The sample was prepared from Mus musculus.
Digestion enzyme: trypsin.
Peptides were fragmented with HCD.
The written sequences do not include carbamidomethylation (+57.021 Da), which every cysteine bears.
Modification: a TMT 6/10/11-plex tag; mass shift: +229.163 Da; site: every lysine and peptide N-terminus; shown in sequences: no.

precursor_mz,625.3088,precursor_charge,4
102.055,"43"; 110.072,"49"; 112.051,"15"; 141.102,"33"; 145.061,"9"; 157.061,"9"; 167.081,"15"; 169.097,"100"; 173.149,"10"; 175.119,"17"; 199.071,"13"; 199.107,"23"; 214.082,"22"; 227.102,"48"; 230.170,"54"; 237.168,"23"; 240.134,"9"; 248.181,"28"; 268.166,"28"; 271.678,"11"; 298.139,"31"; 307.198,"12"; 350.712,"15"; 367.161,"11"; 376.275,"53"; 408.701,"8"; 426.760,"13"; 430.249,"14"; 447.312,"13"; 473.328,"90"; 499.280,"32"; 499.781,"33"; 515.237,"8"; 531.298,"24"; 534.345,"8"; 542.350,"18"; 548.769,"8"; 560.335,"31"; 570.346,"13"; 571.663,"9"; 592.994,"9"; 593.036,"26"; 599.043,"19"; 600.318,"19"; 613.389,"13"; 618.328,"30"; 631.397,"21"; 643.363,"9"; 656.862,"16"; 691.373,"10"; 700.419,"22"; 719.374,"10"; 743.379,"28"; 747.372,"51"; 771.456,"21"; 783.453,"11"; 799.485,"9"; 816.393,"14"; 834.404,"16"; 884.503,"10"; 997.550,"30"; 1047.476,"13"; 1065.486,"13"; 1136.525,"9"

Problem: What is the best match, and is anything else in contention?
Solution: AETSESSGSAPAVPEASAS[Phospho]PK
Match probability: 99%

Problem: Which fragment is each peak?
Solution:
- y1 +K, 376.275
- y2 +P, 473.328
- y2²⁺, 237.168
- b2 +AE, 430.249
- b3 +T, 531.298
- b4 +S, 618.328
- b5 +E, 747.372
- b6 +S, 834.404
- b9 +SGS, 1065.486
- b10 +A, 1136.525
- y3-H3PO4, 542.350
- y3-H3PO4²⁺, 271.678
- y4-H3PO4, 613.389
- y4-H3PO4²⁺, 307.198
- y5-H3PO4, 700.419
- y5-H3PO4²⁺, 350.712
- y6-H3PO4, 771.456
- y8-H3PO4, 997.550
- y8-H3PO4²⁺, 499.280
- b4-H2O, 600.318
- b6-H2O, 816.393
- b9-H2O, 1047.476
- a5, 719.374
- internal APA, 240.134
- internal PAV, 268.166
- internal PEA, 298.139
- imm(E), 102.055
- cleaved tag, 230.170
- y8-H3PO4²⁺ 13C, 499.781

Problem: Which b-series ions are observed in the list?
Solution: b2, b3, b4, b5, b6, b9 and b10.